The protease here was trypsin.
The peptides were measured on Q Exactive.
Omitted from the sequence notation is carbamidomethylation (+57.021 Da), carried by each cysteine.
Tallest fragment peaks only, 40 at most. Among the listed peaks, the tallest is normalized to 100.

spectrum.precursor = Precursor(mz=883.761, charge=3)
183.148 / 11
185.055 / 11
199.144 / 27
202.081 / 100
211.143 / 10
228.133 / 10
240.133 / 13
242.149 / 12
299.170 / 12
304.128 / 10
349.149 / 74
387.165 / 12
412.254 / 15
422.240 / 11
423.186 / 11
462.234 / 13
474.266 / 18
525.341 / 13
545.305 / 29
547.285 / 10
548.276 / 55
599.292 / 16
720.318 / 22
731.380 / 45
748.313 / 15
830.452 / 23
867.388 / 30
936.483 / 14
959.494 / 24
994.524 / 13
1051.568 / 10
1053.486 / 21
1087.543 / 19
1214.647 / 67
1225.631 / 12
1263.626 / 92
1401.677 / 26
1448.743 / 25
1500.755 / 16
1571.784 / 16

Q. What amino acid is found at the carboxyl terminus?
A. Arginine, symbol R.

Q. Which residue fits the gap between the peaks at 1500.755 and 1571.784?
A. That is a gap of 71.029, so it matches alanine (A) (residue mass 71.037).

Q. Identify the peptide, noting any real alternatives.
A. SNFMAYNIHAVWQQEVWAAVER (near certain)

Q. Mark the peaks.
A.
  202.081 b2
  349.149 b3
  731.380 y6
  545.305 y5
  1401.677 y11
  959.494 y8
  830.452 y7
  1087.543 y9
  474.266 y4
  1571.784 y13
  1500.755 y12
  462.234 internal-AYNI
  242.149 internal-AAV
  185.055 b2-NH3
  228.133 internal-NI
Likely interfering peptide: VVSNFIVQALQGKPLSVFGDGSQTR (3+), giving b2 199.144, b5 547.285, y5 548.276, y8 867.388, y10 1053.486, y12 1263.626, y14 1448.743